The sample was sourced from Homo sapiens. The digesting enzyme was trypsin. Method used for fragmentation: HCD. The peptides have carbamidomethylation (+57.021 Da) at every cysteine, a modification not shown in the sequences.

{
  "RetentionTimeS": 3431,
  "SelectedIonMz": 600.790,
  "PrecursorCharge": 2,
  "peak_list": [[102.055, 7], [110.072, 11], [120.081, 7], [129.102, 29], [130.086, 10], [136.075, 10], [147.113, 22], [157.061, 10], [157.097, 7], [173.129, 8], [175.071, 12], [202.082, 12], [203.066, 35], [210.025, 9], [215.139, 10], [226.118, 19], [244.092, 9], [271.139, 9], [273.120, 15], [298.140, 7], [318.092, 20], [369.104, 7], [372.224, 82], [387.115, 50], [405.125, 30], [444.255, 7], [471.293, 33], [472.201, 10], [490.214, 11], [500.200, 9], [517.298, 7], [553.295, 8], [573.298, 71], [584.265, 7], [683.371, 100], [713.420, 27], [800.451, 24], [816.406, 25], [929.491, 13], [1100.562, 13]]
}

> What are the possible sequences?
SDDSIPDVPQK - secure, 99%

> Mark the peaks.
m/z 147.113: y1
m/z 372.224: y3
m/z 471.293: y4
m/z 683.371: y6
m/z 203.066: b2
m/z 318.092: b3
m/z 405.125: b4
m/z 129.102: y1-H2O
m/z 130.086: y1-NH3
m/z 387.115: b4-H2O
m/z 500.200: b5-H2O
m/z 175.071: a2
m/z 226.118: int(PQ)

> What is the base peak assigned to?
The peak at m/z 683.371 is y6: the last 6 residues (PDVPQK), charge 1+.

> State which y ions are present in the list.
y1, y3, y4 and y6.

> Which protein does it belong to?
Reticulon-4 (RTN4, Q9NQC3), residues 749 to 759.